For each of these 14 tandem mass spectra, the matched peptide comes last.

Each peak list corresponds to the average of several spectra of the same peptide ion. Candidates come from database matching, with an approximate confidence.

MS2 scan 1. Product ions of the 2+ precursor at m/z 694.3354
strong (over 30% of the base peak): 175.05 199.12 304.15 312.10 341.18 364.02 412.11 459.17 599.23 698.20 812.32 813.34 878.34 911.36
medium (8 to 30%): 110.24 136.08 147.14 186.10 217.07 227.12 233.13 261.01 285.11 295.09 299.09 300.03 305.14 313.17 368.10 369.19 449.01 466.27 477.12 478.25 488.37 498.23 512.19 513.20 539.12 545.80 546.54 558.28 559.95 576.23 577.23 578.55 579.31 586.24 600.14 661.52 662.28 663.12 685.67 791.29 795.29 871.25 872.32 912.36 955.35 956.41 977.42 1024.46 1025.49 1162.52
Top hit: SEM(ox)LVNVTADHR
Certainty: 99%
Alternative assignments: none in contention
Chemical formula: C56H94N18O21S | Cleavages seen: 9 of 11 | Residues the ladder does not order: S1-E2, A9-D10
Ion assignments:
mz,ion
175.05,y1
312.10,y2
498.23,y4
599.23,y5
698.20,y6
812.32,y7
911.36,y8
1024.46,y9
586.24,y10(2+)
217.07,b2
364.02,b3
477.12,b4
576.23,b5
295.09,y2-17
795.29,y7-17
459.17,b4-18
558.28,b5-18
872.32,b8-18
662.28,a6
600.14,y5 M+1
813.34,y7 M+1
912.36,y8 M+1
1025.49,y9 M+1

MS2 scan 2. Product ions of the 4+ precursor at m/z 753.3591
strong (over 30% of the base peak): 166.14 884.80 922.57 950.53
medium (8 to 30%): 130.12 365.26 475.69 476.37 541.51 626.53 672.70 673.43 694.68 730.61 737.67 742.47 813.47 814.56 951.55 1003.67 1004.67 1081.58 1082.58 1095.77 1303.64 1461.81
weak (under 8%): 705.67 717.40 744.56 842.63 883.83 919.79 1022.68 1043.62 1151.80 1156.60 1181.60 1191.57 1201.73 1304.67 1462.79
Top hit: VM(ox)IGEYLGQHEEFPLAVMHAYVDSMK
Certainty: 90%
Alternative assignments: none in contention
Chemical formula: C135H204N32O40S3 | Cleavages seen: 11 of 25 | Residues the ladder does not order: V1-M2, G4-Y6, G8-F13, P14-L15, A16-V17, Y21-D23, S24-K26
Ion assignments:
mz,ion
365.26,y3
742.47,y6
813.47,y7
950.53,y8
475.69,y8(2+)
1081.58,y9
541.51,y9(2+)
626.53,y11(2+)
1461.81,y13
730.61,y19(3+)
1151.80,y20(2+)
884.80,y23(3+)
922.57,y24(3+)
130.12,y1-17
814.56,y7 M+1
951.55,y8 M+1
1082.58,y9 M+1
1462.79,y13 M+1

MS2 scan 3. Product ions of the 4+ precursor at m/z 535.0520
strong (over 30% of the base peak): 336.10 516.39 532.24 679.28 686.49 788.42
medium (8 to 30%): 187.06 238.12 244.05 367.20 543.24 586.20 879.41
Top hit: VHVTLESLLNDKDIQATIK
Certainty: 90%
Alternative assignments: none in contention
Chemical formula: C94H161N25O31 | Cleavages seen: 6 of 18 | Residues the ladder does not order: V1-V3, T4-E6, L9-N10, D11-K12, D13-K19
Ion assignments:
mz,ion
788.42,y7
516.39,y9(2+)
686.49,y12(2+)
336.10,b3
679.28,b6
879.41,b8
543.24,y5-17
532.24,b5-18

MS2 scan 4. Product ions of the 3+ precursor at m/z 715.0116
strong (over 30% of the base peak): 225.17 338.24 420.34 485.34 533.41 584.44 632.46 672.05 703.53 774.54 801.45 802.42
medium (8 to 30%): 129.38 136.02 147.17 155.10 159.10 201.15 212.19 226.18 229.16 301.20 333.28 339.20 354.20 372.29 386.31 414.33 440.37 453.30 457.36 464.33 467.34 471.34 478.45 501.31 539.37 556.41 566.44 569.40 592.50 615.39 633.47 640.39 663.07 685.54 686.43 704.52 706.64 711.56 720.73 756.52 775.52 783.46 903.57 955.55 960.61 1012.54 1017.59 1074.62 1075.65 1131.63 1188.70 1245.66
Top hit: SHLYGGADPGGGGGGEAAVLSWK
Certainty: 99%
Alternative assignments: none in contention
Chemical formula: C94H139N27O31 | Cleavages seen: 19 of 22 | Residues the ladder does not order: S1-H2, A7-D8
Ion assignments:
mz,ion
147.17,y1
333.28,y2
420.34,y3
533.41,y4
632.46,y5
703.53,y6
774.54,y7
903.57,y8
960.61,y9
1017.59,y10
1074.62,y11
1131.63,y12
566.44,y12(2+)
1188.70,y13
1245.66,y14
672.05,y15(2+)
225.17,b2
338.24,b3
501.31,b4
615.39,b6
801.45,b8
955.55,b10
478.45,b10(2+)
1012.54,b11
592.50,b14(2+)
663.07,y15-18(2+)
783.46,b8-18
685.54,b16(2+) or y6-18
756.52,b18(2+) or y7-18
136.02,Imm-Y
159.10,Imm-W
633.47,y5 M+1
704.52,y6 M+1
775.52,y7 M+1
802.42,b8 M+1
1075.65,y11 M+1

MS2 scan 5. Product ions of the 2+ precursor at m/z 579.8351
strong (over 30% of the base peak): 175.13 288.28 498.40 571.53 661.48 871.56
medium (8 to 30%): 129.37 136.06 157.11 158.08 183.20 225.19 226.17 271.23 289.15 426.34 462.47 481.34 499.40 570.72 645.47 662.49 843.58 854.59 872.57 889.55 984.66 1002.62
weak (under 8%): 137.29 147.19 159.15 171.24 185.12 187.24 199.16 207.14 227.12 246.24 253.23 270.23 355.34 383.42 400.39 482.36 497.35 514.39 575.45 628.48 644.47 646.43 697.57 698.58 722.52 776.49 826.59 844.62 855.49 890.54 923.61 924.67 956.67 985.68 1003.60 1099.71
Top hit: RLLDFPELR
Certainty: 99%
Alternative assignments: none in contention
Chemical formula: C53H87N15O14 | Cleavages seen: 7 of 8 | Residues the ladder does not order: P6-E7
Ion assignments:
mz,ion
175.13,y1
288.28,y2
514.39,y4
661.48,y5
776.49,y6
889.55,y7
1002.62,y8
383.42,b3
498.40,b4
645.47,b5
871.56,b7
984.66,b8
157.11,y1-18
271.23,y2-17
400.39,y3-17
497.35,y4-17
644.47,y5-17
253.23,b2-17
481.34,b4-17
628.48,b5-17
854.59,b7-17
355.34,a3
843.58,a7
956.67,a8
570.72,precursor-18(2+)
482.36,b4-17 M+1
499.40,b4 M+1
646.43,b5 M+1
662.49,y5 M+1
855.49,b7-17 M+1
890.54,y7 M+1
1003.60,y8 M+1

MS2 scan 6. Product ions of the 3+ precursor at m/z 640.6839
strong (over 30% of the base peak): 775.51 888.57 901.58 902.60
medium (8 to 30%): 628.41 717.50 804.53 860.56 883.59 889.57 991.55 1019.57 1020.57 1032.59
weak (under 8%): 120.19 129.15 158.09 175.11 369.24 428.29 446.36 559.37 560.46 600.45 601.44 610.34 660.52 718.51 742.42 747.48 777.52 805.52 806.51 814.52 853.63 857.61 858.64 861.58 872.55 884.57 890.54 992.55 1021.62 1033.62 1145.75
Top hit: RN(deam)GVSIFLMPSGTIGTLR
Certainty: 99%
Alternative assignments: none in contention
Chemical formula: C84H142N24O25S | Cleavages seen: 9 of 17 | Residues the ladder does not order: R1-I6, T13-I14, G15-L17
Ion assignments:
mz,ion
175.11,y1
446.36,y4
660.52,y6
717.50,y7
804.53,y8
901.58,y9
1032.59,y10
1145.75,y11
628.41,b6
775.51,b7
888.57,b8
1019.57,b9
883.59,y9-18
129.15,a1
600.45,a6
860.56,a8
120.19,Imm-F
718.51,y7 M+1
805.52,y8 M+1
889.57,b8 M+1
902.60,y9 M+1
1020.57,b9 M+1
1033.62,y10 M+1

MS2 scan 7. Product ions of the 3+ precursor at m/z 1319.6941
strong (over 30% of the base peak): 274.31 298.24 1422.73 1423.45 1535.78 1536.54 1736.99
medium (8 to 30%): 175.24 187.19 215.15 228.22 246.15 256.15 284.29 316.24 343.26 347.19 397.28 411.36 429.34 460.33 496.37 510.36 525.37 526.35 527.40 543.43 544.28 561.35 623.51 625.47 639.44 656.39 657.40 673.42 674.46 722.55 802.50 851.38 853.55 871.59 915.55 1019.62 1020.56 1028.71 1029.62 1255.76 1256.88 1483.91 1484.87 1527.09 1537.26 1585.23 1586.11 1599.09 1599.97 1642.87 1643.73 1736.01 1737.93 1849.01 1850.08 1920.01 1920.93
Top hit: TLTMNIDVPEPWLVESVIAIHDLDNILLENLGDVR
Certainty: 99%
Alternative assignments: none in contention
Chemical formula: C177H286N44O56S | Cleavages seen: 18 of 34 | Residues the ladder does not order: T1-L2, M4-N5, P9-E10, P11-I18, H21-D22, L23-D24, N25-I26, N30-D33
Ion assignments:
mz,ion
175.24,y1
274.31,y2
673.42,y6
802.50,y7
915.55,y8
1028.71,y9
1255.76,y11
1483.91,y13
1736.01,y15
1849.01,y16
1920.01,y17
1422.73,y25(2+)
1535.78,y27(2+)
1585.23,y28(2+)
215.15,b2
316.24,b3
561.35,b5
674.46,b6
1019.62,b18(2+)
256.15,y2-18
298.24,b3-18
657.40,b6-17
871.59,b8-17
187.19,a2
429.34,b4-18 or y4-17
656.39,b6-18 or y6-17
1029.62,y9 M+1
1256.88,y11 M+1
1484.87,y13 M+1
1850.08,y16 M+1
1920.93,y17 M+1

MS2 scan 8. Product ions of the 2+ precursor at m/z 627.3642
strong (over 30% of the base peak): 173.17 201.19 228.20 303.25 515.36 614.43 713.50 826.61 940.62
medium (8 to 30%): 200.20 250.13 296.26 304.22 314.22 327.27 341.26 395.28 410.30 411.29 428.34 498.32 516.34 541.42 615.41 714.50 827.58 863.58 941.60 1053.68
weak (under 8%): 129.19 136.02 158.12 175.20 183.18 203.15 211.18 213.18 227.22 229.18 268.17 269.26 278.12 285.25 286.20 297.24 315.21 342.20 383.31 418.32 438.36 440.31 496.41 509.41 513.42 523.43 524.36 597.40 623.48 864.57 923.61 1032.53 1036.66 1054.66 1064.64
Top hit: SIINLVVPDQR
Certainty: 99%
Alternative assignments: none in contention
Chemical formula: C55H96N16O17 | Cleavages seen: 9 of 10 | Taxon: Zea mays | Residues the ladder does not order: S1-I2
Ion assignments:
mz,ion
175.20,y1
303.25,y2
418.32,y3
515.36,y4
614.43,y5
713.50,y6
826.61,y7
940.62,y8
1053.68,y9
201.19,b2
314.22,b3
428.34,b4
541.42,b5
158.12,y1-17
285.25,y2-18
498.32,y4-17
597.40,y5-17
1036.66,y9-17
183.18,b2-18
296.26,b3-18
410.30,b4-18
523.43,b5-18
524.36,b5-17
623.48,b6-17
173.17,a2
513.42,a5
516.34,y4 M+1
615.41,y5 M+1
714.50,y6 M+1
827.58,y7 M+1
941.60,y8 M+1
1054.66,y9 M+1

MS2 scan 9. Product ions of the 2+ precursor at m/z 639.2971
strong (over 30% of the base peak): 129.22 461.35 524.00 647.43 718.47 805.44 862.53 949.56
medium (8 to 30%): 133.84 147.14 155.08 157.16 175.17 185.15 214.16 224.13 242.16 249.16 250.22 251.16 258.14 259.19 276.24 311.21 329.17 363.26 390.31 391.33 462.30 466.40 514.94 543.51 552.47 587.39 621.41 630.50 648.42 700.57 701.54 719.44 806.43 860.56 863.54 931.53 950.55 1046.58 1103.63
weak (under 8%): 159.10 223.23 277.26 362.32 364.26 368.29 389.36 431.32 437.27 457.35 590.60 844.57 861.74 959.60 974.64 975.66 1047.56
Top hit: SSGPSGSAWANTR
Certainty: 99%
Alternative assignments: none in contention
Chemical formula: C52H80N18O20 | Cleavages seen: 10 of 12 | Residues the ladder does not order: T12-R13
Ion assignments:
mz,ion
276.24,y2
390.31,y3
461.35,y4
647.43,y5
718.47,y6
805.44,y7
862.53,y8
949.56,y9
1046.58,y10
524.00,y10(2+)
1103.63,y11
552.47,y11(2+)
329.17,b4
844.57,y8-18
931.53,y9-18
214.16,b3-18
311.21,b4-18
147.14,a2
157.16,b2-18 or y1-18
175.17,b2 or y1
630.50,precursor-18(2+)
159.10,Imm-W
462.30,y4 M+1
648.42,y5 M+1
719.44,y6 M+1
806.43,y7 M+1
863.54,y8 M+1
950.55,y9 M+1
1047.56,y10 M+1

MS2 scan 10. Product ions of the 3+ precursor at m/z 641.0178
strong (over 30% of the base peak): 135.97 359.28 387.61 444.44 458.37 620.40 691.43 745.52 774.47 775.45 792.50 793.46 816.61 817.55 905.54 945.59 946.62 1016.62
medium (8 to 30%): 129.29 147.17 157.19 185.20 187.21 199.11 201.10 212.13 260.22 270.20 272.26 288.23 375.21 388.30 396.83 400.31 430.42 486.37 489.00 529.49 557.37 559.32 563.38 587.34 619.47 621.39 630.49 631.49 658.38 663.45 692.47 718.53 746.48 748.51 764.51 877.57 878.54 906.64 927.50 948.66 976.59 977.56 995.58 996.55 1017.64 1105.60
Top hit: RSGVYGATLAEADTAVVLK
Certainty: 99%
Alternative assignments: none in contention
Chemical formula: C84H141N23O28 | Cleavages seen: 15 of 18 | Residues the ladder does not order: R1-V4
Ion assignments:
mz,ion
147.17,y1
260.22,y2
359.28,y3
458.37,y4
529.49,y5
630.49,y6
745.52,y7
816.61,y8
945.59,y9
1016.62,y10
400.31,b4
563.38,b5
620.40,b6
691.43,b7
792.50,b8
396.83,b8(2+)
905.54,b9
976.59,b10
489.00,b10(2+)
1105.60,b11
774.47,b8-18
444.44,b9-18(2+)
663.45,a7
764.51,a8
135.97,Imm-Y
621.39,b6 M+1
631.49,y6 M+1
692.47,b7 M+1
746.48,y7 M+1
775.45,b8-18 M+1
793.46,b8 M+1
817.55,y8 M+1
906.64,b9 M+1
946.62,y9 M+1
977.56,b10 M+1
1017.64,y10 M+1

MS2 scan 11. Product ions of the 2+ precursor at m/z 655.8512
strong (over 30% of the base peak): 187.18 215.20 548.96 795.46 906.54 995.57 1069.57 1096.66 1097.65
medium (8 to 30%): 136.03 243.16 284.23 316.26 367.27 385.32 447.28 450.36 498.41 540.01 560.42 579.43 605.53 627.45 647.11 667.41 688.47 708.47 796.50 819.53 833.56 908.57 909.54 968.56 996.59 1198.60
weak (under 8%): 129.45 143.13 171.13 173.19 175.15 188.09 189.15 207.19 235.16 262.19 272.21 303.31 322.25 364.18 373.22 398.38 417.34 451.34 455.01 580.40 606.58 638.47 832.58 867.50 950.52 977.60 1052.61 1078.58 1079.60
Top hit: TLTSLSEEFRK
Certainty: 99%
Alternative assignments: none in contention
Chemical formula: C57H95N15O20 | Cleavages seen: 9 of 10 | Residues the ladder does not order: R10-K11
Ion assignments:
mz,ion
303.31,y2
450.36,y3
579.43,y4
708.47,y5
795.46,y6
398.38,y6(2+)
908.57,y7
455.01,y7(2+)
995.57,y8
1096.66,y9
548.96,y9(2+)
605.53,y10(2+)
215.20,b2
316.26,b3
977.60,y8-18
1078.58,y9-18
540.01,y9-18(2+)
385.32,b4-18
187.18,a2
498.41,b5-18 or y8(2+)
647.11,precursor-18(2+)
451.34,y3 M+1
580.40,y4 M+1
796.50,y6 M+1
909.54,y7 M+1
996.59,y8 M+1
1097.65,y9 M+1

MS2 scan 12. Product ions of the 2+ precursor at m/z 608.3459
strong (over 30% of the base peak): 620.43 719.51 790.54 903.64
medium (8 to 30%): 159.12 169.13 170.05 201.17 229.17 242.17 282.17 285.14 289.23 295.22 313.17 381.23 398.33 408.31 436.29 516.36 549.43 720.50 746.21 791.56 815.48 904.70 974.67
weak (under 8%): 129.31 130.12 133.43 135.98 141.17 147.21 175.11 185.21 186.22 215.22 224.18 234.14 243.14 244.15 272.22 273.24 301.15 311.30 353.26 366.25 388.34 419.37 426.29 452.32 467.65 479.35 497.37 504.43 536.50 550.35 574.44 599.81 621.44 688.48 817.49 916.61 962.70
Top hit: SGPALAVALFNR
Certainty: 99%
Alternative assignments: none in contention
Chemical formula: C55H90N16O15 | Cleavages seen: 10 of 11 | Residues the ladder does not order: S1-G2
Ion assignments:
mz,ion
175.11,y1
289.23,y2
436.29,y3
549.43,y4
620.43,y5
719.51,y6
790.54,y7
903.64,y8
452.32,y8(2+)
974.67,y9
536.50,y10(2+)
242.17,b3
313.17,b4
426.29,b5
497.37,b6
272.22,y2-17
419.37,y3-17
224.18,b3-18
295.22,b4-18
408.31,b5-18
479.35,b6-18
285.14,a4
398.33,a5
550.35,y4 M+1
621.44,y5 M+1
720.50,y6 M+1
791.56,y7 M+1
904.70,y8 M+1

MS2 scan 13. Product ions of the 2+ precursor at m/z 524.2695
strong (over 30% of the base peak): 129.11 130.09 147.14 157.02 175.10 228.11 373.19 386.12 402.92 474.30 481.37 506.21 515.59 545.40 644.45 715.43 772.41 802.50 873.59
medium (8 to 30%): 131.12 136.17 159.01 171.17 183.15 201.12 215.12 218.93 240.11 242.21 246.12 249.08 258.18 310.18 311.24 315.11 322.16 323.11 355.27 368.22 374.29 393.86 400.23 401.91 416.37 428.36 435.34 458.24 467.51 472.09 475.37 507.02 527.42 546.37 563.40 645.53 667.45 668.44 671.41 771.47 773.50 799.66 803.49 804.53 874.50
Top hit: SSASAVATPEK
Certainty: 99%
Alternative assignments: none in contention
Chemical formula: C43H74N12O18 | Cleavages seen: 8 of 10 | Residues the ladder does not order: E10-K11
Ion assignments:
mz,ion
373.19,y3
474.30,y4
545.40,y5
644.45,y6
715.43,y7
802.50,y8
401.91,y8(2+)
873.59,y9
175.10,b2
246.12,b3
772.41,b9
129.11,y1-18
258.18,y2-18
355.27,y3-18
157.02,b2-18
228.11,b3-18
315.11,b4-18
147.14,y1 or a2
515.59,precursor-18(2+)
374.29,y3 M+1
475.37,y4 M+1
546.37,y5 M+1
645.53,y6 M+1
773.50,b9 M+1
803.49,y8 M+1
874.50,y9 M+1

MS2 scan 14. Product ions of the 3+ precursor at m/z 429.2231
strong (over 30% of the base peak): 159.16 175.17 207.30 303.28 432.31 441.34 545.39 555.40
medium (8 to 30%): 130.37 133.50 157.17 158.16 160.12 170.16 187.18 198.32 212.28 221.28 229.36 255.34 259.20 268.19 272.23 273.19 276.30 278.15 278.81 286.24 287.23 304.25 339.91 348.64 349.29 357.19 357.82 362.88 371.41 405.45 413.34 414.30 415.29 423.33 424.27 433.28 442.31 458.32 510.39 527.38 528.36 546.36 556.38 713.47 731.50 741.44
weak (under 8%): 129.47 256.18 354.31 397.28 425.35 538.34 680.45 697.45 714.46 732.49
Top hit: RFHNWLEGAR
Certainty: 99%
Alternative assignments: none in contention
Chemical formula: C58H84N20O14 | Cleavages seen: 6 of 9 | Residues the ladder does not order: R1-H3, G8-A9
Ion assignments:
mz,ion
175.17,y1
303.28,y3
432.31,y4
545.39,y5
731.50,y6
441.34,b3
221.28,b3(2+)
555.40,b4
741.44,b5
157.17,y1-18
158.16,y1-17
538.34,b4-17
276.30,a2
413.34,a3
286.24,b2-18 or y3-17
414.30,y4-18 or y7-18(2+)
527.38,a4 or y5-18
159.16,Imm-W
433.28,y4 M+1
442.31,b3 M+1
546.36,y5 M+1
732.49,y6 M+1

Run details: Sample origin: Zea mays. MS/MS fragmentation: HCD. Expect fragment mass errors of up to 0.5 m/z.